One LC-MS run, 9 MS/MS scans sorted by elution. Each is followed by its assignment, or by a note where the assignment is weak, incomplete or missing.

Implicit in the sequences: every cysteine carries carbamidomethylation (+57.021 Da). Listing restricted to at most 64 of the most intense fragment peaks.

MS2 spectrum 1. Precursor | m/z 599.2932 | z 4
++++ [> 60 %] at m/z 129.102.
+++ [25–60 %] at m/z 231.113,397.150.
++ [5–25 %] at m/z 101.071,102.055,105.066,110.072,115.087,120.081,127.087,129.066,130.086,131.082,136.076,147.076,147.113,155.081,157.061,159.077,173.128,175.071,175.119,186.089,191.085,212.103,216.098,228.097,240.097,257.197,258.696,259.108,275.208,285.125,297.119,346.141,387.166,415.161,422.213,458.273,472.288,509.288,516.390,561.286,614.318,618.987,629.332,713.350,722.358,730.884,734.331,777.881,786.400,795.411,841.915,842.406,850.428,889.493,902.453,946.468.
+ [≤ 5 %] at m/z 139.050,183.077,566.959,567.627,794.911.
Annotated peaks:
147.113 → y1
275.208 → y2
516.390 → y4
258.696 → y4^2
889.493 → y7
730.884 → y12^2
794.911 → y13^2
902.453 → y15^2
259.108 → b2
346.141 → b3
129.102 → y1-18
130.086 → y1-17
257.197 → y2-18
629.332 → y10-18^2
786.400 → y13-17^2
850.428 → y14-17^2
415.161 → b4-18
231.113 → a2
101.071 → imm(Q)
102.055 → imm(E)
120.081 → imm(F)
795.411 → y13^2+i
Best hit: [Gln->pyro-Glu]-QFSSASSQQGQEEKEEDLKKK [high]
Backbone bonds with an ion: 9 of 20
Protein: Translation initiation factor eIF2B subunit gamma (EIF2B3, Q9NR50)
Position in protein: 236-256

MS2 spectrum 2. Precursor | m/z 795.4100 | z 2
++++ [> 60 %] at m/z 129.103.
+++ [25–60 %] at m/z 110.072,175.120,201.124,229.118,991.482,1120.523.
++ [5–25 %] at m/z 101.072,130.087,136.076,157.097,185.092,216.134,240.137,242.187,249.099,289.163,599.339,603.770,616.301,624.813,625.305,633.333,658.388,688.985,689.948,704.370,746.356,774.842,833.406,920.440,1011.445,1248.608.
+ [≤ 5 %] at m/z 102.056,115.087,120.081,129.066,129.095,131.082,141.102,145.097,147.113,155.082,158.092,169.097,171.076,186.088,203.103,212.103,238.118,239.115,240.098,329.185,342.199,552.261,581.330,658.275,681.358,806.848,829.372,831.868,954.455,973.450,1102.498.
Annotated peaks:
175.120 → y1
289.163 → y2
633.333 → y5
704.370 → y6
833.406 → y7
920.440 → y8
991.482 → y9
1120.523 → y10
1248.608 → y11
624.813 → y11^2
681.358 → y12^2
229.118 → b2
342.199 → b3
599.339 → b5
158.092 → y1-17
616.301 → y5-17
1102.498 → y10-18
552.261 → y10-17^2
581.330 → b5-18
201.124 → a2
216.134 → internal SK
242.187 → internal IK
329.185 → internal KEA
102.056 → imm(E)
Best hit: DIIKEASEASKENR [very high]
Backbone bonds with an ion: 10 of 13
Protein: La-related protein 7 (LARP7, Q4G0J3)
Position in protein: 319-332

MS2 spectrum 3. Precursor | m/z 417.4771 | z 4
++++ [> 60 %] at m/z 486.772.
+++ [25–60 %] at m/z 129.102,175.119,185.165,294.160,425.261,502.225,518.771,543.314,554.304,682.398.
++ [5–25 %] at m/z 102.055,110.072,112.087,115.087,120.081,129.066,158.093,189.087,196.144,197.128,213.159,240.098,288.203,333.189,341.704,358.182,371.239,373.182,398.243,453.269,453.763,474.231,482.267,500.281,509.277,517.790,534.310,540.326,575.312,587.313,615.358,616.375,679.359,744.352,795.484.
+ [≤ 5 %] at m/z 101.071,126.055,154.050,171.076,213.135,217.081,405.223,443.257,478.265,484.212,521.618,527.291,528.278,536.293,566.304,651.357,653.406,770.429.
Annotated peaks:
175.119 → y1
288.203 → y2
425.261 → y3
213.135 → y3^2
554.304 → y4
682.398 → y5
341.704 → y5^2
795.484 → y6
398.243 → y6^2
527.291 → y12^3
217.081 → b2
373.182 → b3
502.225 → b4
744.352 → b6
158.093 → y1-17
536.293 → y4-18
333.189 → y5-17^2
453.269 → y7-18^2
453.763 → y7-17^2
517.790 → y8-18^2
484.212 → b4-18
189.087 → a2
474.231 → a4
528.278 → internal EREI
101.071 → imm(Q)
102.055 → imm(E)
110.072 → imm(H)
112.087 → imm(R-17)
Best hit: SEREIEQLKEHLR [very high]
Backbone bonds with an ion: 11 of 12
Protein: TRIO and F-actin-binding protein (TRIOBP, Q9H2D6)
Position in protein: 2335-2347

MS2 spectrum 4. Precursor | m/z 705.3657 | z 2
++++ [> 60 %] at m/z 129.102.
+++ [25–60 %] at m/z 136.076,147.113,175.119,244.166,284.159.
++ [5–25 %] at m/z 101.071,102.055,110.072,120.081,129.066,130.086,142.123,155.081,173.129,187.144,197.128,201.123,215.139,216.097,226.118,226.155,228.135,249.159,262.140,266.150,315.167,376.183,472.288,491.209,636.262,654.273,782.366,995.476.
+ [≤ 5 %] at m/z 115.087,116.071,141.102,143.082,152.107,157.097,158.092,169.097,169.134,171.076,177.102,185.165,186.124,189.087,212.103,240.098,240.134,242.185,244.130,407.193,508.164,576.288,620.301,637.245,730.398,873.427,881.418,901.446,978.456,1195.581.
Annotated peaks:
147.113 → y1
262.140 → y2
376.183 → y3
491.209 → y4
654.273 → y5
782.366 → y6
995.476 → y8
215.139 → b2
129.102 → y1-18
130.086 → y1-17
244.130 → y2-18
636.262 → y5-18
637.245 → y5-17
978.456 → y8-17
197.128 → b2-18
284.159 → b3-18
187.144 → a2
315.167 → internal SLN
407.193 → internal KYN[Deamidated]
508.164 → internal YN[Deamidated]ND
136.076 → imm(Y)
Best hit: LTSLNVKYN[Deamidated]NDK [high] / LTSLNVKYNN[Deamidated]DK [very low]
Backbone bonds with an ion: 8 of 11

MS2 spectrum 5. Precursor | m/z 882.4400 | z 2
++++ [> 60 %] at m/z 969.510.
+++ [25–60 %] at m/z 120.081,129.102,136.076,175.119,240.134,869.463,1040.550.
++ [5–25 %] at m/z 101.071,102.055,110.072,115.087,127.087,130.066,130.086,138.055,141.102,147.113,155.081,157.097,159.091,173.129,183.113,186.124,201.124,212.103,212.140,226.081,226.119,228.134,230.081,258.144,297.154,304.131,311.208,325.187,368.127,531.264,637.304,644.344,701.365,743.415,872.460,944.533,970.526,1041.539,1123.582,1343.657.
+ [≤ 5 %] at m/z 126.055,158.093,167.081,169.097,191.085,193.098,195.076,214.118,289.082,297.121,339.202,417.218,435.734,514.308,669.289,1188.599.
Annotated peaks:
175.119 → y1
417.218 → y3
531.264 → y4
644.344 → y5
743.415 → y6
872.460 → y7
969.510 → y8
1040.550 → y9
157.097 → b2
258.144 → b3
158.093 → y1-17
1123.582 → y10-64
240.134 → b3-18
339.202 → b4-18
129.102 → a2
141.102 → internal AP-28
169.097 → internal AP
173.129 → internal TV-28
183.113 → internal TV-18
201.124 → internal TV
228.134 → internal LN
368.127 → internal GYM[Oxidation]
101.071 → imm(Q)
102.055 → imm(E)
136.076 → imm(Y)
Best hit: VGTVGYM[Oxidation]APEVLNNQR [very high]
Backbone bonds with an ion: 10 of 15
Protein: G protein-coupled receptor kinase 5 (GRK5, P34947)
Position in protein: 346-361

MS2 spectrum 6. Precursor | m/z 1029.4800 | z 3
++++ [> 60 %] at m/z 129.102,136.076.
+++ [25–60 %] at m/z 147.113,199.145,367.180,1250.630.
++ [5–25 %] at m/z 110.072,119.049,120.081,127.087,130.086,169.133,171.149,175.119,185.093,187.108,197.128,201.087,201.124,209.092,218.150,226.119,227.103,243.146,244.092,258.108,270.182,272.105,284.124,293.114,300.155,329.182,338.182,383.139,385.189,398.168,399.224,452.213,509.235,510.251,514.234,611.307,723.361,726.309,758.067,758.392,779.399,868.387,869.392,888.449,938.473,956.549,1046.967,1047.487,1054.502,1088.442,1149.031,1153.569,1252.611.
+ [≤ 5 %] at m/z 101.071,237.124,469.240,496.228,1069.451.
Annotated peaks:
147.113 → y1
218.150 → y2
510.251 → y4
611.307 → y5
1054.502 → y9
1153.569 → y10
1250.630 → y11
938.473 → y17^2
129.102 → y1-18
130.086 → y1-17
201.124 → y2-17
329.182 → y3-18
272.105 → b2-17
385.189 → b3-17
514.234 → b4-17
284.124 → internal GPE
101.071 → imm(Q)
120.081 → imm(F)
136.076 → imm(Y)
Best hit: CKLEEMGFTDVGPEN[Deamidated]KPVSVQETYEAK [high] / CKLEEMGFTDVGPENKPVSVQETYEAK as its M+1 isotope [very low]
Backbone bonds with an ion: 8 of 26
Protein: Septin-10 (SEPTIN10, Q9P0V9)
Position in protein: 325-351

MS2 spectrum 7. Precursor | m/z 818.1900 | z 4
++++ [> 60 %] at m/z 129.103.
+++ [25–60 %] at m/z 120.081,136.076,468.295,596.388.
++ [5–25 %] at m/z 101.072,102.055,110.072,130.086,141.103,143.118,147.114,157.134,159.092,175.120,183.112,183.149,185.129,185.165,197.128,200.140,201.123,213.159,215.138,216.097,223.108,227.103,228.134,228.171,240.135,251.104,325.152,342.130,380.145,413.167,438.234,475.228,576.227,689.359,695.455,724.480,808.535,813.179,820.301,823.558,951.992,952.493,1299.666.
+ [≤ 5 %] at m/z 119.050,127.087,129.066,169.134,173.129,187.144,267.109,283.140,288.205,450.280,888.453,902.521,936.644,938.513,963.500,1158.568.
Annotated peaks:
147.114 → y1
596.388 → y5
724.480 → y6
823.558 → y7
936.644 → y8
951.992 → y16^2
185.129 → b2
938.513 → b8
129.103 → y1-18
130.086 → y1-17
963.500 → b17-17^2
1158.568 → b20-18^2
157.134 → a2
342.130 → internal PED
413.167 → internal PEDA
450.280 → internal PPVR
576.227 → internal PEDAY
102.055 → imm(E)
110.072 → imm(H)
120.081 → imm(F)
136.076 → imm(Y)
952.493 → y16^2+i
Best hit: IAILHENFTTVKPEDAYEDFIVKPPVRK [moderate] / KIAILHENFTTVKPEDAYEDFIVKPPVR [very low]

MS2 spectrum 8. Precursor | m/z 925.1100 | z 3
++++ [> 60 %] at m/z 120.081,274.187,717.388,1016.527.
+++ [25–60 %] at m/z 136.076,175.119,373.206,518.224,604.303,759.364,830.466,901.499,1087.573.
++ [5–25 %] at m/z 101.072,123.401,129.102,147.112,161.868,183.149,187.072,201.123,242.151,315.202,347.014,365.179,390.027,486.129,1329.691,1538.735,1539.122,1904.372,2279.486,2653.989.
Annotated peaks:
175.119 → y1
274.187 → y2
604.303 → y5
717.388 → y6
830.466 → y7
901.499 → y8
1016.527 → y9
1087.573 → y10
1329.691 → y12
187.072 → internal AD
242.151 → internal QL
101.072 → imm(Q)
Best hit: [Acetyl]-LQMEAGLCEEQLNQADALLQSDVR [high]
Backbone bonds with an ion: 9 of 23
Protein: Plectin (PLEC, Q15149)
Position in protein: 538-561

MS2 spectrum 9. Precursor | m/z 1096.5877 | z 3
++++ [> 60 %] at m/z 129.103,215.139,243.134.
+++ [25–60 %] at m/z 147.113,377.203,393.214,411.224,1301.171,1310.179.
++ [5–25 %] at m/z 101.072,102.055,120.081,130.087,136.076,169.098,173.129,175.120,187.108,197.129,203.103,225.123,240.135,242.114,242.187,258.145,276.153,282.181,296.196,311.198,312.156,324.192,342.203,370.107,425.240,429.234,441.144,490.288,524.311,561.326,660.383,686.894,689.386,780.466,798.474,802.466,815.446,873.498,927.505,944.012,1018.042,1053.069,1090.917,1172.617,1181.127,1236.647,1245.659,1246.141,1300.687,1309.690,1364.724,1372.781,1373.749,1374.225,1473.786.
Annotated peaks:
147.113 → y1
276.153 → y2
377.203 → y3
490.288 → y4
561.326 → y5
689.386 → y6
802.466 → y7
873.498 → y8
1372.781 → y12
686.894 → y12^2
815.446 → y15^2
944.012 → y17^2
1053.069 → y19^2
1181.127 → y21^2
1245.659 → y22^2
1309.690 → y23^2
1473.786 → y26^2
243.134 → b2
342.203 → b3
429.234 → b4
798.474 → b7
129.103 → y1-18
130.087 → y1-17
258.145 → y2-18
1172.617 → y21-17^2
1301.171 → y23-17^2
1364.724 → y24-18^2
225.123 → b2-18
324.192 → b3-18
411.224 → b4-18
524.311 → b5-18
780.466 → b7-18
1236.647 → b11-18
102.055 → a1
215.139 → a2
1090.917 → precursor-17^3
169.098 → internal VS-18
187.108 → internal VS
242.187 → internal LK
101.072 → imm(Q)
120.081 → imm(F)
Best hit: ELVSLKQEQQAFKEAADTERLALQALTEK [very high]
Backbone bonds with an ion: 18 of 28
Protein: Cytoskeleton-associated protein 4 (CKAP4, Q07065)
Position in protein: 327-355

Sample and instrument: The sample is from Homo sapiens. Cells fractionated into secreted, cytoplasmic and nuclear fractions; nuclear proteins digested; data-dependent bottom-up LC-MS/MS on Q Exactive Orbitrap; MaxQuant label-free quantification. Experimental condition: material: primary fibroblasts; treatment: untreated control; extract: nuclear protein fraction; method: LC-MS/MS Q Exactive, data-dependent, label-free. Cleavage enzyme: trypsin. Fragmentation method: HCD.